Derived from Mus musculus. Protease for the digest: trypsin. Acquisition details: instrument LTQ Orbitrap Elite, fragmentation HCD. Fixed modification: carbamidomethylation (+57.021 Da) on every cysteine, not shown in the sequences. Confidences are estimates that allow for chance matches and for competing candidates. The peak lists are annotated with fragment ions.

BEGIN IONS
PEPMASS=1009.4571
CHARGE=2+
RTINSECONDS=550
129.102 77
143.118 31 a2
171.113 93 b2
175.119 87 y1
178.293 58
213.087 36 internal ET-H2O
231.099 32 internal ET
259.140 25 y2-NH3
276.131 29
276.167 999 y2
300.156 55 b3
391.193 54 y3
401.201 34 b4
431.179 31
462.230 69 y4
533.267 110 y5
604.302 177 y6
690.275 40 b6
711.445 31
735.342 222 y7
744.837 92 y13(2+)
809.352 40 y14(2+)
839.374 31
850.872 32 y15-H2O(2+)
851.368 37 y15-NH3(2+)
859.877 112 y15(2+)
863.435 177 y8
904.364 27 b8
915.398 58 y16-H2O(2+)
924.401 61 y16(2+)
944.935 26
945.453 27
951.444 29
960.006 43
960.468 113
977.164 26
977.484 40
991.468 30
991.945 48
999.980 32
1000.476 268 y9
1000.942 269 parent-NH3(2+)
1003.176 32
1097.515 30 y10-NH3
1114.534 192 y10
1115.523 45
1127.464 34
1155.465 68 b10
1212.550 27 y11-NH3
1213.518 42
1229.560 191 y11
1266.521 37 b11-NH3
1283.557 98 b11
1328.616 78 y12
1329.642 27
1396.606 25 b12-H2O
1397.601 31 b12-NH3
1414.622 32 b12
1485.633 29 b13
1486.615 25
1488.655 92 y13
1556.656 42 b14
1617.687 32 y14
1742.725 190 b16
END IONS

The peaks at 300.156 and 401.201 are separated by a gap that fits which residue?
The gap is 101.045, which matches threonine (T), residue mass 101.048.

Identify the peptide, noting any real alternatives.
{"VAETECVDNHKMAAADTR": "99%"}

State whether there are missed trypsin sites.
1 found, after K11.

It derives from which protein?
Beta-gamma crystallin domain containing 3 (Crybg3, A0A338P6N4), residues 1435 to 1452.

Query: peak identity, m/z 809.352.
The peak at m/z 809.352 is y14(2+): the last 14 residues (ECVDNHKMAAADTR), charge 2+.